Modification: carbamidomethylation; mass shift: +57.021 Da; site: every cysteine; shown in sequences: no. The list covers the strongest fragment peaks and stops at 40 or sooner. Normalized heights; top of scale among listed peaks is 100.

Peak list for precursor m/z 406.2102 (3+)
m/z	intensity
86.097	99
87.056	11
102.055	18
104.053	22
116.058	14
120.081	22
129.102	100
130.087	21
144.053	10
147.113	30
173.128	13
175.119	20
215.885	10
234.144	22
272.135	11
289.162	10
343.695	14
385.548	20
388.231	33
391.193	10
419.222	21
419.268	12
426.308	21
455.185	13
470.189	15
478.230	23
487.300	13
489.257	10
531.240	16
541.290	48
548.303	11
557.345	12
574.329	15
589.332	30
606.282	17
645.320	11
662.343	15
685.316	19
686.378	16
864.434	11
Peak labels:
* 86.097 = L/I immonium
* 87.056 = N immonium
* 129.102 = y1-H2O
* 130.087 = y1-NH3
* 147.113 = y1
* 234.144 = y2
* 343.695 = y7^2+
* 391.193 = b8-NH3^2+
* 419.222 = y4
* 531.240 = b5
* 589.332 = y6
* 685.316 = b7
* 686.378 = y7
Best hit: DDKATPGINASK (0.99)
PTMs: none
Chemical formula: C50H85N15O20
Calculated mass: 1215.6095 Da
Precursor mass error: -0.6 ppm
Share of listed intensity explained: 48%
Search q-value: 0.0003
Source protein: Exo-poly-alpha-D-galacturonosidase (PBR_0309, D8E084)
Protein positions: 127-138
Observed mass: 1215.609 Da
Probable co-eluting peptide: KILAMNESGKK (3+), giving b4 426.308, y5 548.303, b5 557.345, y6 662.343

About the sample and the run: Species sampled: Segatella baroniae B14. Sample conditions: strain: B14; material: cells; medium: M2-B. Proteolysis was carried out with trypsin. Spectra were acquired by HCD fragmentation; the instrument was Q Exactive HF.